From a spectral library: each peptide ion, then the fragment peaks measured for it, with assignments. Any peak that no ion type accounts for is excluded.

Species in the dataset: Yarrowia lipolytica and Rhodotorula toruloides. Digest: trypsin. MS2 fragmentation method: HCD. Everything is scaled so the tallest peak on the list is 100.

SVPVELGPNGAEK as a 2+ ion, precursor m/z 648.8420
129.1012:3 <y1-18>
147.1115:4 <y1>
159.1117:19 <a2>
169.1323:30 <int VP-28>
187.1065:5 <b2>
197.1272:19 <int VP>
284.1612:2 <b3>
326.1702:21 <int PVE>
404.2102:3 <y4>
439.2544:8 <int PVEL>
494.2624:3 <b5-18>
546.7830:3 <y11-18^2>
555.7925:100 <y11^2>
607.3500:2 <b6-18>
615.3089:14 <y6>
672.3306:43 <y7>
785.4145:24 <y8>
896.4518:6 <y9-18>
914.4570:52 <y9>
1013.5270:17 <y10>
1110.5785:27 <y11>
Estimated probability: 0.99

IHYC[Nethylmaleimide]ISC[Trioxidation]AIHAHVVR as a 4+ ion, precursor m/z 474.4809
110.0703:14 <H immonium>
136.0746:23 <Y immonium>
175.1179:23 <y1>
209.1022:7 <int HA>
240.1386:8 <y6^3>
251.1490:27 <b2>
274.1863:11 <y2>
301.5144:23 <y8^3>
351.8462:9 <y9^3>
359.7081:100 <y6^2>
373.2550:12 <y3>
414.2130:24 <b3>
416.2509:43 <y7^2>
451.7682:51 <y8^2>
510.3134:16 <y4>
527.2664:38 <y9^2>
570.7817:48 <y10^2>
581.3499:30 <y5>
614.2695:7 <a4>
642.2700:50 <b4>
718.4081:15 <y6>
755.3555:15 <b5>
Estimated probability: 0.90